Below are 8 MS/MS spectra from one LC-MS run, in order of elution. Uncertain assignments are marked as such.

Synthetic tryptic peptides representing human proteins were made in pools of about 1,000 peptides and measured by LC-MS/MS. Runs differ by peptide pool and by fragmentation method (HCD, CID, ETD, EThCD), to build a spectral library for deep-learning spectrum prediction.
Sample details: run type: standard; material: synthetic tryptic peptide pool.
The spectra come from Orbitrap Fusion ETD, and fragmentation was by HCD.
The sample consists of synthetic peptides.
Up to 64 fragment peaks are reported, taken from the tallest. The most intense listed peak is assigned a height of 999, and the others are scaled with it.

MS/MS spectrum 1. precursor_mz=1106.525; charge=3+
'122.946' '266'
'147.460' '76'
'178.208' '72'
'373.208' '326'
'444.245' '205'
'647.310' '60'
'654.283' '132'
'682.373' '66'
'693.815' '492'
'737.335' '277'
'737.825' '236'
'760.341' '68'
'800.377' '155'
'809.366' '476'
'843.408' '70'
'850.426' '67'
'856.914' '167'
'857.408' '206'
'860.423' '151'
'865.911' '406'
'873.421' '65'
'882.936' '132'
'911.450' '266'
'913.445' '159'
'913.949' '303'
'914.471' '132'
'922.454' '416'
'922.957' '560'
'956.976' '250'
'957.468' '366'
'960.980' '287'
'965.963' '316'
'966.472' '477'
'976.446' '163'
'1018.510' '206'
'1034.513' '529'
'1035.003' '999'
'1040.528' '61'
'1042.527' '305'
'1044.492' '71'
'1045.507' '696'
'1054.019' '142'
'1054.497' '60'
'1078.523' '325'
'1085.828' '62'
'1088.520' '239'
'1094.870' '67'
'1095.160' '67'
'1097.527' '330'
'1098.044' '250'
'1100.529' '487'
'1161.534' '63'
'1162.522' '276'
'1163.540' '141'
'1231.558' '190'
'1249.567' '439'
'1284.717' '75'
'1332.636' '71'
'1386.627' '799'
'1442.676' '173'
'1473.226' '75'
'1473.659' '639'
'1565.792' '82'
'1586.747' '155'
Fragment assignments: y3 +PEK at 373.208, y4 +A at 444.245, y9 at 1045.507, y12 +PED at 1386.627, y12 2+ at 693.815, y13 +S at 1473.659, y13 2+ at 737.335, y14 +L at 1586.747, y15 2+ +L at 850.426, y19 2+ at 1034.513, b7 at 654.283, b10 +PPQ at 976.446, b11 +W at 1162.522, b12 +S at 1249.567, b16 2+ at 809.366, b17 2+ +L at 865.911, b18 2+ +L at 922.454, b19 2+ +S at 965.963, b12-H2O at 1231.558, b17-H2O 2+ at 856.914, b17-NH3 2+ at 857.408, b18-H2O 2+ at 913.445, b18-NH3 2+ at 913.949, b19-H2O 2+ at 956.976, b19-NH3 2+ at 957.468, p-NH3 3+ at 1100.529, y13 2+ iso1 at 737.825, b18 2+ iso1 at 922.957, b19 2+ iso1 at 966.472, y19 2+ iso1 at 1035.003, b11 iso1 at 1163.540
Plausible peptides:
* SVGGSEHPPQWSPN(+0.98)GVLLSPEDEEELTAPEK selected as M+1 | 90%
Mods: deamidation on N14
Observed mass: 3316.553 Da (M+1 peak)

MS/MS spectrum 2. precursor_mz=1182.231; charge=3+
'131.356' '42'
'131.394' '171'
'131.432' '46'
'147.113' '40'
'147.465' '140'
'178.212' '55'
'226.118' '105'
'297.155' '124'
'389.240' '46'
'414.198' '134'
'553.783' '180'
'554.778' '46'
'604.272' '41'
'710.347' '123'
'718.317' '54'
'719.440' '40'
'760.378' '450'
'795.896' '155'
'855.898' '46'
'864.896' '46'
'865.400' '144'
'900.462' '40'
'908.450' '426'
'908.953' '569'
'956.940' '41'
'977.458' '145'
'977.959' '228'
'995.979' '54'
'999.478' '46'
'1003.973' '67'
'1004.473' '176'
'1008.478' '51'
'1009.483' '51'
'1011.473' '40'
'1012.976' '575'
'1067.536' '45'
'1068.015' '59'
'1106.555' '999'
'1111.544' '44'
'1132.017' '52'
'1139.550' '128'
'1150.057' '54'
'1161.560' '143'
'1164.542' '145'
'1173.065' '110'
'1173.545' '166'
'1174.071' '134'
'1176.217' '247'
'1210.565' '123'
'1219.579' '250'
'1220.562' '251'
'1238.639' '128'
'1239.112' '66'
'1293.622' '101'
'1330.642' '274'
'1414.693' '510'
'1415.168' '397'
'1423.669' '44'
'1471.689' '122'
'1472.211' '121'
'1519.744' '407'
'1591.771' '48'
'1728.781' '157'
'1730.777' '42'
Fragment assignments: y1 +K at 147.113, y3 +EL at 389.240, y9 at 1106.555, y9 2+ at 553.783, y13 at 1519.744, y13 2+ at 760.378, y14 2+ +A at 795.896, y16 2+ +PQ at 908.450, b16 at 1728.781, b16 2+ at 864.896, b18 2+ +PQ at 977.458, b19 2+ +A at 1012.976, b23 2+ at 1219.579, b16-H2O 2+ at 855.898, b19-H2O 2+ at 1003.973, b19-NH3 2+ at 1004.473, b23-H2O 2+ at 1210.565, p-NH3 3+ at 1176.217, internal PQ at 226.118, internal PQA at 297.155, internal PSTQ at 414.198, internal PPTC(+57.02)YV at 718.317, b16 2+ iso1 at 865.400, y16 2+ iso1 at 908.953, b18 2+ iso1 at 977.959
Plausible peptides:
* LGSHPLLFSGEVDC(+57.02)TDPQAPSTQPPTC(+57.02)YVELK selected as M+1 | 55%
* other | 45%
Observed mass: 3543.671 Da (M+1 peak)

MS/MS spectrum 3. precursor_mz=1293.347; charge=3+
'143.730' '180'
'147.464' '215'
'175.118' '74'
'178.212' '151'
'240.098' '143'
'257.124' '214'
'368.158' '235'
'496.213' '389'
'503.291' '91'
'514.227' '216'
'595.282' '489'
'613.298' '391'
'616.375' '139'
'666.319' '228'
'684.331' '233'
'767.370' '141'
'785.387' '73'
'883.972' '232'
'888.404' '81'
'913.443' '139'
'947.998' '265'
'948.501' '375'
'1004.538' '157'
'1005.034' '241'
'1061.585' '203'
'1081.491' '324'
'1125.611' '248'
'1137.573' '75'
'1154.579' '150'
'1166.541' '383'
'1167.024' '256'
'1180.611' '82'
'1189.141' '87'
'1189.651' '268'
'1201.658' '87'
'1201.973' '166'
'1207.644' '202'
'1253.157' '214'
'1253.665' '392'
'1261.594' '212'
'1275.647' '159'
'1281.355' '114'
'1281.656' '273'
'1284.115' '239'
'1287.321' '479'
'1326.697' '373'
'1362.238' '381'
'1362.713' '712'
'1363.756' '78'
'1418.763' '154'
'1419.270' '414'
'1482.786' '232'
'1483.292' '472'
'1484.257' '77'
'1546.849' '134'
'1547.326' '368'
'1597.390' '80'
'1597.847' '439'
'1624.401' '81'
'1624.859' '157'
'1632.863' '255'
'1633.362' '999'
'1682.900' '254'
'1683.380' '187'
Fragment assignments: y1 +R at 175.118, y4 +SLQ at 503.291, y5 +L at 616.375, y11 at 1363.756, y14 2+ +M(+15.99)QQ at 883.972, y15 2+ +Q(+0.98) at 948.501, y16 2+ +L at 1005.034, y17 2+ +L at 1061.585, y18 2+ +Q at 1125.611, y19 2+ +Q at 1189.651, y20 2+ +Q at 1253.665, y22 2+ +AF at 1362.713, y23 2+ +L at 1419.270, y24 2+ +Q at 1483.292, y25 2+ +Q at 1547.326, y26 2+ +T at 1597.847, y27 2+ +A at 1633.362, y28 2+ +V at 1682.900, y30 3+ +QQ at 1207.644, b4 at 514.227, b5 +V at 613.298, b6 +A at 684.331, b7 +T at 785.387, b8 +Q at 913.443, b10 +QL at 1154.579, y19-H2O 2+ at 1180.611, y27-NH3 2+ at 1624.859, b2-H2O at 240.098, b3-H2O at 368.158, b4-H2O at 496.213, b5-H2O at 595.282, b6-H2O at 666.319, b7-H2O at 767.370, b10-NH3 at 1137.573, p-H2O 3+ at 1287.321, internal QQ at 257.124, y28 2+ iso1 at 1683.380
Plausible peptides:
* EQQQVATQQLAFQQQLLQ(+0.98)M(+15.99)QQLQQQHLLSLQR | 50%
* EQQQVATQQLAFQQQLLQM(+15.99)QQ(+0.98)LQQQHLLSLQR | 10%
* EQQQVATQQLAFQQQ(+0.98)LLQM(+15.99)QQLQQQHLLSLQR | 10%
* EQQQVATQQLAFQQQLLQM(+15.99)Q(+0.98)QLQQQHLLSLQR | 5%
* other | 25%
Observed mass: 3877.019 Da

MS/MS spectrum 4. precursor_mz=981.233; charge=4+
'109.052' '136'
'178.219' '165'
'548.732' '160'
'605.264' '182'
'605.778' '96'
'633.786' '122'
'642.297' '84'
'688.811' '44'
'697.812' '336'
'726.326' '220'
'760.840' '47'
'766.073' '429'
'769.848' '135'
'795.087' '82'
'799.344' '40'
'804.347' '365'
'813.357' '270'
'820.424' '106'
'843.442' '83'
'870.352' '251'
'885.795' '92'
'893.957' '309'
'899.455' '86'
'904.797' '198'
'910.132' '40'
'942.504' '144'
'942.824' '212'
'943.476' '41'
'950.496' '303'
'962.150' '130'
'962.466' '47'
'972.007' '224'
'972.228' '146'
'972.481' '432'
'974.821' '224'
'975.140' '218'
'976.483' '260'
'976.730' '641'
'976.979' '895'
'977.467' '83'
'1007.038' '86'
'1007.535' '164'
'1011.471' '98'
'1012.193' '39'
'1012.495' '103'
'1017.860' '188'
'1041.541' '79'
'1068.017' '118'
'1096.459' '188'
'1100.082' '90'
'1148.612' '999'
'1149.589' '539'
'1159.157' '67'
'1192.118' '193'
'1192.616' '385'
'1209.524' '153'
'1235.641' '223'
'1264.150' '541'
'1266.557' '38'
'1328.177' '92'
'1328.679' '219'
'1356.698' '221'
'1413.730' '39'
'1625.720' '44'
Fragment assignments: y15 2+ at 820.424, y16 2+ +F at 893.957, y17 2+ +L at 950.496, y18 2+ +L at 1007.038, y19 2+ +W at 1100.082, y20 2+ +P at 1148.612, y20 3+ at 766.073, y21 2+ +S at 1192.118, y21 3+ at 795.087, y22 2+ +S at 1235.641, y23 2+ +G at 1264.150, y24 2+ +Q at 1328.177, y24 3+ at 885.795, y25 2+ +G at 1356.698, y25 3+ at 904.797, y26 3+ +L at 942.504, y28 3+ +PE at 1017.860, b7 at 870.352, b9 +PE at 1096.459, b9 2+ at 548.732, b10 +L at 1209.524, b10 2+ at 605.264, b11 +G at 1266.557, b11 2+ at 633.786, b12 2+ +Q at 697.812, b13 2+ +G at 726.326, b14 2+ +S at 769.848, b15 +S at 1625.720, b15 2+ at 813.357, b18 2+ +PWL at 1011.471, b19 2+ +L at 1068.017, y11-NH3 at 1192.616, b12-H2O 2+ at 688.811, b14-H2O 2+ at 760.840, b15-H2O 2+ at 804.347, p-H2O 4+ at 976.483, p-NH3 4+ at 976.730, y26 3+ iso1 at 942.824, p-NH3 4+ iso1 at 976.979, y18 2+ iso1 at 1007.535, y24 2+ iso1 at 1328.679
Plausible peptides:
* IDC(+57.02)HWSAPELGQGSSPWLLFTSNQAPGGTHKC(+57.02)ILR selected as M+1 | 80%
* other | 20%
Observed mass: 3920.903 Da (M+1 peak)

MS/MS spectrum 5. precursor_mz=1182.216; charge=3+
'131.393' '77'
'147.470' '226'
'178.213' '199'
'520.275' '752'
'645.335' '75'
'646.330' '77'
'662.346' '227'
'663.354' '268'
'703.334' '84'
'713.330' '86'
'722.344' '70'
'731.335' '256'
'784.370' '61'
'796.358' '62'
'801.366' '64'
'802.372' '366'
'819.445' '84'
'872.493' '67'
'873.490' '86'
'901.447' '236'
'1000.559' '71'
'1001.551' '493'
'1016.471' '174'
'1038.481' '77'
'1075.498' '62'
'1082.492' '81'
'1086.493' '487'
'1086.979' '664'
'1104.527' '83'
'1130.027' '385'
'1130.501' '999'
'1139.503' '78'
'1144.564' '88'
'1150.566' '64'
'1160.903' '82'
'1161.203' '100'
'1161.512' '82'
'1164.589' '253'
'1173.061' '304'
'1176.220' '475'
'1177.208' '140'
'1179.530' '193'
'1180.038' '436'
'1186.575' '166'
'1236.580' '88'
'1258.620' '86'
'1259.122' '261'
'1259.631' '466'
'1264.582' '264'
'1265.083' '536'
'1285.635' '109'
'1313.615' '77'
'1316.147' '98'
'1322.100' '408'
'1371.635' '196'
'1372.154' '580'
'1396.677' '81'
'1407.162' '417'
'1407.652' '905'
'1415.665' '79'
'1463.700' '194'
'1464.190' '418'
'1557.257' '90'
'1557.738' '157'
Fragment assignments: y5 at 722.344, y9 at 1082.492, y19 2+ at 1086.493, y21 2+ +VS at 1179.530, y23 2+ +GL at 1264.582, y24 2+ +D at 1322.100, y25 2+ +V at 1371.635, y26 2+ +A at 1407.162, y27 2+ +L at 1463.700, b7 at 731.335, b8 +A at 802.372, b9 +V at 901.447, b10 +D at 1016.471, b12 +GL at 1186.575, b13 +V at 1285.635, y11-CH4SO at 1236.580, y24-NH3 2+ at 1313.615, b7-H2O at 713.330, b8-H2O at 784.370, a7 at 703.334, p-NH3 3+ at 1176.220, y19 2+ iso1 at 1086.979, y21 2+ iso1 at 1180.038, y23 2+ iso1 at 1265.083, y25 2+ iso1 at 1372.154, y26 2+ iso1 at 1407.652, y27 2+ iso1 at 1464.190
Plausible peptides:
* AGSSEWLAVDGLVSPSNNSKEDAFSGTDWM(+15.99)LEK selected as M+1 | 90%
Mods: oxidation on M30
Observed mass: 3543.626 Da (M+1 peak)

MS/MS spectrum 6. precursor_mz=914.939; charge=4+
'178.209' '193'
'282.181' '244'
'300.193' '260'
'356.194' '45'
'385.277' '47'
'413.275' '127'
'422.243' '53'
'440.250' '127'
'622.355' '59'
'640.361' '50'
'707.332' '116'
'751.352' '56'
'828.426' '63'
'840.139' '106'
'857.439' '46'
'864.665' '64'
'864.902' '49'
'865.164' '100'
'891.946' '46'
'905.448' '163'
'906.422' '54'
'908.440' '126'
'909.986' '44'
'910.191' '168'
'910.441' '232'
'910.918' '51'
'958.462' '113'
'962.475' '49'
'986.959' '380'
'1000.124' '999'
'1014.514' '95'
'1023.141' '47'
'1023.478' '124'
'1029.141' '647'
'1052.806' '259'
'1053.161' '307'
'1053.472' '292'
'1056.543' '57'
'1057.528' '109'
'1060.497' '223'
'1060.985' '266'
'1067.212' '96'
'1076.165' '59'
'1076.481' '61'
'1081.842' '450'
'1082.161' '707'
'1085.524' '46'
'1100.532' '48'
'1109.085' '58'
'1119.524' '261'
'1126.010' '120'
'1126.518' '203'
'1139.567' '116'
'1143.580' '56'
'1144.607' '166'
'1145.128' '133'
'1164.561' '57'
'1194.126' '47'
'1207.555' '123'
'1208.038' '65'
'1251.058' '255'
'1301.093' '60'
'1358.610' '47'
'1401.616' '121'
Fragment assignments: y10 at 1076.481, y13 2+ +LHS at 707.332, y18 2+ at 958.462, y19 2+ +G at 986.959, y20 2+ +F at 1060.497, y21 2+ +M at 1126.010, y22 2+ +Y at 1207.555, y23 2+ +S at 1251.058, y26 2+ +SDV at 1401.616, y28 3+ +PV at 1000.124, y29 3+ +S at 1029.141, y30 3+ +A at 1052.806, y31 3+ +S at 1081.842, y32 3+ +L at 1119.524, y33 4+ +V at 864.665, b3 +ISV at 300.193, b4 +L at 413.275, b11 at 1056.543, y17-NH3 2+ at 906.422, b3-H2O at 282.181, b7-H2O at 640.361, a4 at 385.277, p-H2O 4+ at 910.191, p-NH3 4+ at 910.441, y33 4+ iso1 at 864.902, y33 4+ iso2 at 865.164, y20 2+ iso1 at 1060.985, y31 3+ iso1 at 1082.161, y21 2+ iso1 at 1126.518, y22 2+ iso1 at 1208.038
Plausible peptides:
* ISVLSASPVSDVSYMFGSSQSLLHSSNSSHQSSSR selected as M+1 | 65%
* other | 35%
Observed mass: 3655.727 Da (M+1 peak)

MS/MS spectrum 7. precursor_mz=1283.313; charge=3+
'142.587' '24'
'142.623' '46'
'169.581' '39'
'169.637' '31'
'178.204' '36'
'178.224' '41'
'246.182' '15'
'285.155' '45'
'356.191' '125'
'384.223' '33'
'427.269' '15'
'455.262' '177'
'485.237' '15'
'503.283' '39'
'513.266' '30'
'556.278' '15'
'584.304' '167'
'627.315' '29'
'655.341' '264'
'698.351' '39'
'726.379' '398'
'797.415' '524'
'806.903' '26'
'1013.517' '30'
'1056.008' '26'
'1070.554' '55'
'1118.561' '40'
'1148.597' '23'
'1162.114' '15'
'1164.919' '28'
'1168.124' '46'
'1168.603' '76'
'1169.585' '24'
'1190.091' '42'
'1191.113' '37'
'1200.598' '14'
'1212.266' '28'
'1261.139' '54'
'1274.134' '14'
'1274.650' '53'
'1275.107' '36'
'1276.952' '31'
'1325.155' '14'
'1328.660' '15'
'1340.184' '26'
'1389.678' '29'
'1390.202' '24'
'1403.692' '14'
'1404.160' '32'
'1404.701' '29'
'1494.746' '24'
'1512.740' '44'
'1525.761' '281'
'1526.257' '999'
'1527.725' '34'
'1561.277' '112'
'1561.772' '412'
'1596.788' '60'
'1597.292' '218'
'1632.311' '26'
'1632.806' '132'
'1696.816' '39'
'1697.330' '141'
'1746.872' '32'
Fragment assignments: y2 +VK at 246.182, y5 +AAD at 503.283, y10 at 1013.517, y11 +G at 1070.554, y13 +Q(+0.98)E at 1328.660, y16 2+ +VGQ at 806.903, y20 2+ at 1056.008, y22 2+ +LV at 1162.114, y25 2+ +LWG at 1340.184, y29 2+ at 1526.257, y30 2+ +A at 1561.772, y31 2+ +A at 1597.292, y32 2+ +A at 1632.806, y33 2+ +E at 1697.330, y34 2+ +V at 1746.872, y36 3+ +AA at 1212.266, b4 at 285.155, b5 +A at 356.191, b6 +V at 455.262, b7 +E at 584.304, b8 +A at 655.341, b9 +A at 726.379, b10 +A at 797.415, b14 at 1169.585, b17 +LWG at 1525.761, b23 2+ at 1118.561, b24 2+ +V at 1168.124, b27 2+ +GQQ(+0.98) at 1325.155, b28 2+ +E at 1389.678, y24-H2O 2+ at 1274.650, y24-NH3 2+ at 1275.107, a6 at 427.269, internal VVGQ at 384.223, b28 2+ iso1 at 1390.202
Plausible peptides:
* AAAAAVEAAAPM(+15.99)GALWGLVHDFVVGQQ(+0.98)EGPADQVAADVK | 35%
* AAAAAVEAAAPM(+15.99)GALWGLVHDFVVGQ(+0.98)QEGPADQVAADVK | 15%
* other | 50%
Observed mass: 3846.917 Da

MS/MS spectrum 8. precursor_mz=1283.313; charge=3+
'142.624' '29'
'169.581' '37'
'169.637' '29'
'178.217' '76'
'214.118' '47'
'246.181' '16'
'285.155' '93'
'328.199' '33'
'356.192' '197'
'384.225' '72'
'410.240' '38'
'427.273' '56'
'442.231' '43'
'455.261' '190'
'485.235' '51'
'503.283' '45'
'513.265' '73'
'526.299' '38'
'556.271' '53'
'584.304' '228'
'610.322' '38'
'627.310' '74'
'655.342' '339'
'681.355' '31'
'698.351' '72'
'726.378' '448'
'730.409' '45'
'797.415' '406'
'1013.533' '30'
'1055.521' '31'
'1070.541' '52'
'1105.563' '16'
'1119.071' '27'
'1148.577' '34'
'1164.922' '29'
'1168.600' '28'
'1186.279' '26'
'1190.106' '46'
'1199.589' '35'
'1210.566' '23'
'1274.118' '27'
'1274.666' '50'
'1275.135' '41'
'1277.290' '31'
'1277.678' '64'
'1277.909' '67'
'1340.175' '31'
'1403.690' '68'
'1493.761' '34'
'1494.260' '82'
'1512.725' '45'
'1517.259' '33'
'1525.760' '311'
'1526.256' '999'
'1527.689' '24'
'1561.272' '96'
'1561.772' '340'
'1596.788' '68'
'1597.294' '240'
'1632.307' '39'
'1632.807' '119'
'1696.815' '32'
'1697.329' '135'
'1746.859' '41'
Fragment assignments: none
Plausible peptides: no confident match
Observed mass: 3846.917 Da